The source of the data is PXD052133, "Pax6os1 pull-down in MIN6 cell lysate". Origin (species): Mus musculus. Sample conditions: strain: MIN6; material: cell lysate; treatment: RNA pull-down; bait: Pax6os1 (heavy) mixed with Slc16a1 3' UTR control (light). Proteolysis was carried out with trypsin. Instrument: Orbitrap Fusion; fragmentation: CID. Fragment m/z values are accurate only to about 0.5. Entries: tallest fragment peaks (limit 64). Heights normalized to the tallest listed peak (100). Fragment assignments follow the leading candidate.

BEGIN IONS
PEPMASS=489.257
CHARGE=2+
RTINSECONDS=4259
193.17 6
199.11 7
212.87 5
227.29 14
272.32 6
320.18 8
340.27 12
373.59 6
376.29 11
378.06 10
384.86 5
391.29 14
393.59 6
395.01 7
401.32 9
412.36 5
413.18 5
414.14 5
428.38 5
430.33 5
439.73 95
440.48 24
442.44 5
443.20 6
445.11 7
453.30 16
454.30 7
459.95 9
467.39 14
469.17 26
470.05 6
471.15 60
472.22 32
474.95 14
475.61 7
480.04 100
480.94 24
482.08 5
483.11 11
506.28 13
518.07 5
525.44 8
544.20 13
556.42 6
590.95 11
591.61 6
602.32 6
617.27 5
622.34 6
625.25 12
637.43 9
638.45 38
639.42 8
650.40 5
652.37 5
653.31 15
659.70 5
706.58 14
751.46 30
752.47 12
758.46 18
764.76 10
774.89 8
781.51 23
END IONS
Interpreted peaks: {"y2": 272.32, "y4": 506.28, "y5": 653.31, "y6": 781.51, "y6++": 391.29, "y7++": 439.73, "y3-H2O": 401.32, "p-H2O++": 480.04}
Peptide call: VPQFSFSR(+10) [0.99]
Mods: a heavy SILAC label on R8; Elemental formula: C39[13C]6H66N8[15N]4O12; Theoretical neutral mass: 976.5006 Da; Explained intensity: 30%; Backbone bonds with an ion: 5 of 7; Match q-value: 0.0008; Protein's organism: Mus musculus